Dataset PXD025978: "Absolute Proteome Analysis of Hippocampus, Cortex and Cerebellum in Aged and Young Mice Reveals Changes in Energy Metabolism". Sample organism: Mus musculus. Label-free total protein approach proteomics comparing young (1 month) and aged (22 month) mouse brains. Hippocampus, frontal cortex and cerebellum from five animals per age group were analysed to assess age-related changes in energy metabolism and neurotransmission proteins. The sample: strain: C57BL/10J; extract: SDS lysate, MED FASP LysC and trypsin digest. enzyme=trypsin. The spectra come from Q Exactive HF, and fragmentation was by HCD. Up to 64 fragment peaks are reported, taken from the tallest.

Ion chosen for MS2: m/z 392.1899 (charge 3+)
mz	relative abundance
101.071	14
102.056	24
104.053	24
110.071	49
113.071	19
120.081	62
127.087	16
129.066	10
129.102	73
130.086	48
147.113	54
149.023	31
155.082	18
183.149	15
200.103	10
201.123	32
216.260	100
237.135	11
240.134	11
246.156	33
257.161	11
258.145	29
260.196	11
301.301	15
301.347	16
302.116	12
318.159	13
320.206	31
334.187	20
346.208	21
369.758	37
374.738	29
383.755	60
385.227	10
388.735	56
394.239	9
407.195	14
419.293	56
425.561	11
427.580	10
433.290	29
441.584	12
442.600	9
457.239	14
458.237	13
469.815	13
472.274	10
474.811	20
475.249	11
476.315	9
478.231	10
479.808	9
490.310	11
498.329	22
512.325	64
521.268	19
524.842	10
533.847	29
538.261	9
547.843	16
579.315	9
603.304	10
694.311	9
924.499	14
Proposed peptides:
#1 PVHFSEAMEK [0.99]
PTMs: none; Monoisotopic mass: 1173.5488 Da; Bonds covered: 5 of 9; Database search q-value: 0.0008; Precursor neutral mass: 1173.548 Da; Specificity: one end was not made by the enzyme
Ion assignments:
E immonium 102.06
M immonium 104.05
H immonium 110.07
F immonium 120.08
y1-H2O 129.10
y1-NH3 130.09
y1 147.11
y2-H2O 258.15
b3 334.19
y3 407.20
y4 478.23
y6 694.31